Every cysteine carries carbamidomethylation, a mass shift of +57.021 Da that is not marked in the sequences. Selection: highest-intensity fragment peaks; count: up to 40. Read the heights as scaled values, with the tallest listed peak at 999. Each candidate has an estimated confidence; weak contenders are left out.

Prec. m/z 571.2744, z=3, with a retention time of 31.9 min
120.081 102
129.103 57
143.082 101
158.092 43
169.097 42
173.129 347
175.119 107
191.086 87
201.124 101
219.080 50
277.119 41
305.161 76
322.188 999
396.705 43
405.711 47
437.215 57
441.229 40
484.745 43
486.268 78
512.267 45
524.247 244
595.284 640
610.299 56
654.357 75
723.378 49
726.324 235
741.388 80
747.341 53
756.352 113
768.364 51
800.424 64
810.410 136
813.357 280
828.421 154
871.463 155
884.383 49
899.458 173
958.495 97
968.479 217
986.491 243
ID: SLERPASSASMASDFR (99%)
Molecular formula: C70H114N22O26S
Calculated monoisotopic mass: 1710.7995 Da
Error: +1.1 ppm
Share of listed intensity explained: 92%
Neutral mass: 1710.801 Da
Order taken from the database: S1-L2, E3-R4, P5-A6
Ion assignments: imm F = 120.081; y1-NH3 = 158.092; int. PA = 169.097; a2 = 173.129; y1 = 175.119; int. SM-CO = 191.086; b2 = 201.124; int. SM = 219.080; y2-NH3 = 305.161; y2 = 322.188; b8-H2O++ = 405.711; y3 = 437.215; b9-H2O++ = 441.229; b10-H2O++ = 484.745; b4 = 486.268; y4 = 524.247; y5 = 595.284; b6 = 654.357; b7-H2O = 723.378; y6 = 726.324; b7 = 741.388; y14-H2O++ = 747.341; y14++ = 756.352; a8 = 800.424; b8-H2O = 810.410; y7 = 813.357; b8 = 828.421; a9 = 871.463; b9 = 899.458; a10 = 958.495; b10-H2O = 968.479; b10 = 986.491

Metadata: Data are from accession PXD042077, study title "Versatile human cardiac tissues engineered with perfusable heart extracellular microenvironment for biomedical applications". The sample is from Sus scrofa domesticus. Sample conditions: material: decellularized heart extracellular matrix hydrogel. Enzyme: trypsin. Spectra were recorded on Q Exactive HF using HCD fragmentation.